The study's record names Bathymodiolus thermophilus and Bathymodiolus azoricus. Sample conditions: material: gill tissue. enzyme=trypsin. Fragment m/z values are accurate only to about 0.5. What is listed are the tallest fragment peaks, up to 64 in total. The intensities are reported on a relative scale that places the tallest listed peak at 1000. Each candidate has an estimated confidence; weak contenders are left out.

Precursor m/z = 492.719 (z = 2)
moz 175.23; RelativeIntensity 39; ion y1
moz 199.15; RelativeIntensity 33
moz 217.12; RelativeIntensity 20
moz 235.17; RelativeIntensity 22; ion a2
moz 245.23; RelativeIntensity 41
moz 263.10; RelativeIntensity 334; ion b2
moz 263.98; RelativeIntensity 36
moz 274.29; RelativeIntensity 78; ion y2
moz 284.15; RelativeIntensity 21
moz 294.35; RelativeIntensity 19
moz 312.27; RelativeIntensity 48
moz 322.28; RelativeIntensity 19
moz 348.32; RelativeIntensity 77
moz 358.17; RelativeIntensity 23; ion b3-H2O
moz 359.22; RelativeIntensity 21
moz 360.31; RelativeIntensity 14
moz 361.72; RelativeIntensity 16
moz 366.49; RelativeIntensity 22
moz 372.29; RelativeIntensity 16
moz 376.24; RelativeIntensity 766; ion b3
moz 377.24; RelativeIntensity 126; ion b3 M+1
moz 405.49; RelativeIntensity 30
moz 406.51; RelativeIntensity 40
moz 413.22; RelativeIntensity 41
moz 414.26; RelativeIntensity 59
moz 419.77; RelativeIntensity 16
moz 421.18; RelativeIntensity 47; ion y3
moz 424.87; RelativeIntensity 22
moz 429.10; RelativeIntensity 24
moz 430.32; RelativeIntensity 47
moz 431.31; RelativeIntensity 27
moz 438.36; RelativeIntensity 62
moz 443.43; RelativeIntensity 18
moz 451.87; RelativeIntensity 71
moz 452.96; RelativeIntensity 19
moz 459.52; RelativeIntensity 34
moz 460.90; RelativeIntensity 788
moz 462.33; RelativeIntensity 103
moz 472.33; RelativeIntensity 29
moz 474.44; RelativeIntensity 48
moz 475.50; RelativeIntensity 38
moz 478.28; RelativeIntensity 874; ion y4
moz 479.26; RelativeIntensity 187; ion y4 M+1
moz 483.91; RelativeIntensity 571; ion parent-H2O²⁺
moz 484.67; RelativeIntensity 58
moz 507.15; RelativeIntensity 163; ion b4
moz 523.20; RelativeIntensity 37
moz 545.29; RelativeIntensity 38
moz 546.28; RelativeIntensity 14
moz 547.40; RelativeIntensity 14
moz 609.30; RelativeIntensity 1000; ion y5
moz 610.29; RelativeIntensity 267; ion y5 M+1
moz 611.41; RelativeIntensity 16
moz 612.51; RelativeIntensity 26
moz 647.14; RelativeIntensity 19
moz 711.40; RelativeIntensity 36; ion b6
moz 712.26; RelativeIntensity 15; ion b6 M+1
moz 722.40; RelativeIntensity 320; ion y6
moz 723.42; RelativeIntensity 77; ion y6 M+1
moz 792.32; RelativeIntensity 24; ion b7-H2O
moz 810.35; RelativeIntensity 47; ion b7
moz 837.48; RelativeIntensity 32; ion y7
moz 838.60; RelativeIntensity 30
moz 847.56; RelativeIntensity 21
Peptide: M[Oxidation]DLMGM[Oxidation]VR
Match confidence: 0.98
Competing matches: none
Molecular formula: C38H69N11O13S3; Matched intensity: 70%; Precursor neutral mass: 983.423 Da